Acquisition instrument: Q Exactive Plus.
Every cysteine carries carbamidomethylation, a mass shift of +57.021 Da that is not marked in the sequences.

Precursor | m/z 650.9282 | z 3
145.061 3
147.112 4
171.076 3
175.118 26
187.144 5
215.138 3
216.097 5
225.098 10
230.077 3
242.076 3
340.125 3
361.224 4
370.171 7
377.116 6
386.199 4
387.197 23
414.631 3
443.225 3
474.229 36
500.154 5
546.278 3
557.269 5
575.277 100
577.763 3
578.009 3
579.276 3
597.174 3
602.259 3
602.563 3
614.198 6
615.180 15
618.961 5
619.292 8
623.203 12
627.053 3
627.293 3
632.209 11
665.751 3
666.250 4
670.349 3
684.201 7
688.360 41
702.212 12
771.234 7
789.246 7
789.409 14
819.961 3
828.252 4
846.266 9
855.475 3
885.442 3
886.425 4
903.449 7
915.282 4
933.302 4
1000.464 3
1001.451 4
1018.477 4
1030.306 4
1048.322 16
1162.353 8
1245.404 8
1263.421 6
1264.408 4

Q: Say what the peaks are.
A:
175.118 y1
387.197 y3
474.229 y4
575.277 y5
688.360 y6
789.409 y7
903.449 y8
1018.477 y9
225.098 b2
340.125 b3
500.154 b4
615.180 b5
702.212 b6
789.246 b7
846.266 b8
933.302 b9
1048.322 b10
1263.421 b12
632.209 b12^2
370.171 y3-NH3
557.269 y5-H2O
670.349 y6-H2O
386.199 y7-H2O^2
885.442 y8-H2O
886.425 y8-NH3
443.225 y8-H2O^2
1000.464 y9-H2O
1001.451 y9-NH3
597.174 b5-H2O
684.201 b6-H2O
771.234 b7-H2O
828.252 b8-H2O
414.631 b8-H2O^2
915.282 b9-H2O
1030.306 b10-H2O
1245.404 b12-H2O
623.203 b12-H2O^2
145.061 int SG
187.144 int TL-CO
215.138 int TL
216.097 int NT
230.077 int DN
1264.408 b12 isotope

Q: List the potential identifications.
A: HSDCDSSGSDNTLTSPDR (99%)